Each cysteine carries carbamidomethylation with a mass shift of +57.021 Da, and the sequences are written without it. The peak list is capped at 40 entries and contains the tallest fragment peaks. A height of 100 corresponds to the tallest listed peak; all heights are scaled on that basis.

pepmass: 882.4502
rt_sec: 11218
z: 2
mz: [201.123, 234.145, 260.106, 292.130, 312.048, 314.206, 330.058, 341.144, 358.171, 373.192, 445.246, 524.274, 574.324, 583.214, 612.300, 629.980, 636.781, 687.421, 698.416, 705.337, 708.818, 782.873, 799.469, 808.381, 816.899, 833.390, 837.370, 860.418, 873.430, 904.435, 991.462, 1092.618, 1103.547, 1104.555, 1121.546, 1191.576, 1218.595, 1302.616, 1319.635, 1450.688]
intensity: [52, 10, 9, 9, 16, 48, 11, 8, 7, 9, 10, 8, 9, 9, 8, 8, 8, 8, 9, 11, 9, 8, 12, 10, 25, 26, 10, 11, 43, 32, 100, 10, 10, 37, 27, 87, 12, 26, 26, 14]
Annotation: y2 +SK (234.145) | y6 (705.337) | y7 +Q (833.390) | y8 +A (904.435) | y9 +S (991.462) | y10 +I (1104.555) | y11 +S (1191.576) | y12 +Q (1319.635) | y13 +M (1450.688) | b2 +SL (201.123) | b3 +I (314.206) | b4 +M (445.246) | y12-NH3 (1302.616) | p-H2O^2 (873.430) | int. MQ (260.106) | int. IMQ (373.192)
First choice: SLIMQSISAQDENLSK (firm)
Chemical formula: C73H126N20O28S; Monoisotopic mass: 1762.8771 Da; Precursor mass error: +4.9 ppm; Species: Homo sapiens

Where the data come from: The sample was sourced from Homo sapiens. Fragmented using HCD.